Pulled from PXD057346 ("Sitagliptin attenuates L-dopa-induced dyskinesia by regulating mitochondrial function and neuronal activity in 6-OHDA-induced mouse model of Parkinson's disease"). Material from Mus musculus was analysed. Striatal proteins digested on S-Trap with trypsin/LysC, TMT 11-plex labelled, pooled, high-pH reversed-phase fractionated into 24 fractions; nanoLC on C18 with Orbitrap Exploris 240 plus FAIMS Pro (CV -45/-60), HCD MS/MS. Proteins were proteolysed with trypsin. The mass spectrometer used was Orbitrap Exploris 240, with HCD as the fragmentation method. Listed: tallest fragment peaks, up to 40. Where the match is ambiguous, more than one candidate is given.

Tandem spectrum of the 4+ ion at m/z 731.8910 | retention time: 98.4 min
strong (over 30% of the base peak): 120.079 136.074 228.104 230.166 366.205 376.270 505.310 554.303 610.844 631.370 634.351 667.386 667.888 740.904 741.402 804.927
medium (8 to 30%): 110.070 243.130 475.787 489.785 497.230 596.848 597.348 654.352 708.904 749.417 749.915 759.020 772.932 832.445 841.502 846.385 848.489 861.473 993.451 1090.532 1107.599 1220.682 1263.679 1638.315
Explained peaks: H immonium = 110.070 | intact tag = 230.166 | internal-EL = 243.130 | y4(2+) = 366.205 | y1 = 376.270 | b6(2+) = 489.785 | y2 = 505.310 | b7(2+) = 554.303 | b8(2+) = 610.844 | b3 = 631.370 | y3 = 634.351 | b9(2+) = 667.386 | b9(2+) isotope = 667.888 | b10(2+) = 740.904 | b10(2+) isotope = 741.402 | b11(2+) = 804.927 | y5 = 832.445 | b5 = 841.502 | b12(2+) = 861.473 | y7 = 1090.532 | b7 = 1107.599 | b8 = 1220.682
Match: IC[Carbamidomethyl]K[TMT6plex]PLHELIM[Oxidation]QLLEETPEEK[TMT6plex], confident
Modifications: carbamidomethylation on C2, a TMT 6/10/11-plex tag on K3, oxidation on M10 and a TMT 6/10/11-plex tag on K20
Calculated monoisotopic mass: 2923.5804 Da
Share of listed intensity explained: 72%
From protein: Platelet-activating factor acetylhydrolase IB subunit alpha2 (Pafah1b2, Q61206)
Taxon: Mus musculus